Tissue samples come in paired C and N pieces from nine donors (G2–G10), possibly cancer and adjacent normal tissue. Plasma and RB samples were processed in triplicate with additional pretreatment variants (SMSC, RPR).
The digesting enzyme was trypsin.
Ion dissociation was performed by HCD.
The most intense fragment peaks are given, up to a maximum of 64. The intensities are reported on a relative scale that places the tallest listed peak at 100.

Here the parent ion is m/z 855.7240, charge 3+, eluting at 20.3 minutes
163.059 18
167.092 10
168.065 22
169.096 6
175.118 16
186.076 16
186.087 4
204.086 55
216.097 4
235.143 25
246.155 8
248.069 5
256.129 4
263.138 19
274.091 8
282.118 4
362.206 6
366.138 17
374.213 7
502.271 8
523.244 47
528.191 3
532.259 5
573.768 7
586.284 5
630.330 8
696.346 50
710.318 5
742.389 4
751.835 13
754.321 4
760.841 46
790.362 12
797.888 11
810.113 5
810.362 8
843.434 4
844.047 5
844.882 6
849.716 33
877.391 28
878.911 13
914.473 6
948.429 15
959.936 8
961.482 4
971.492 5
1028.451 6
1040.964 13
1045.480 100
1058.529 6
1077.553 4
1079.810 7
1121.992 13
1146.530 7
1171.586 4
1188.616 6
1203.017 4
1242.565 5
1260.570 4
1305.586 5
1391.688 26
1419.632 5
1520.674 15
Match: YVVVSH(+57.02)TAGSSC(+57.02)NTPASC(+57.02)QQQAR
Probability: 70%
Fragment ions: 169.096: int. PA | 175.118: y1 | 216.097: int. NT | 235.143: a2 | 246.155: y2 | 248.069: int. SC(+57.02) | 256.129: int. PAS | 263.138: b2 | 282.118: int. SH(+57.02) | 362.206: b3 | 374.213: y3 | 502.271: y4 | 523.244: y9²⁺ | 573.768: y10²⁺ | 630.330: y5 | 710.318: b13²⁺ | 742.389: b6 | 751.835: b14-H2O²⁺ | 754.321: y13²⁺ | 760.841: b14²⁺ | 790.362: y6 | 843.434: b7 | 844.882: b16²⁺ | 849.716: parent-H2O³⁺ | 877.391: y7 | 914.473: b8 | 948.429: y8 | 971.492: b9 | 1028.451: y9-NH3 | 1045.480: y9 | 1058.529: b10 | 1146.530: y10 | 1242.565: y11-H2O | 1260.570: y11 | 1305.586: b12 | 1419.632: b13 | 1520.674: b14